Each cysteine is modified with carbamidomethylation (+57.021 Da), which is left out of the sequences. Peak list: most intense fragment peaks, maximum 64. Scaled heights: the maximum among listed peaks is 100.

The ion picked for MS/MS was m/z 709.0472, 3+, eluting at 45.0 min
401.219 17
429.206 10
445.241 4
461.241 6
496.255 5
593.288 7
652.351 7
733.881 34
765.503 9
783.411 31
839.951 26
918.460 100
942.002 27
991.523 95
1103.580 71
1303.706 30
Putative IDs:
* EIGFIVYSIGKPLDDW[Dioxidation]LK: 40%
Ion assignments:
mz,ion
593.288,y4
918.460,y7
1103.580,y9
1303.706,y11
652.351,y11(2+)
733.881,y12(2+)
783.411,y13(2+)
839.951,y14(2+)
942.002,y16(2+)
461.241,y3-NH3
429.206,b4-H2O

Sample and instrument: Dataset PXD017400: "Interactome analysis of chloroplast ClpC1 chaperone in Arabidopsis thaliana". The sample originates from Arabidopsis thaliana. Proteins were digested with trypsin. Instrument = Q Exactive.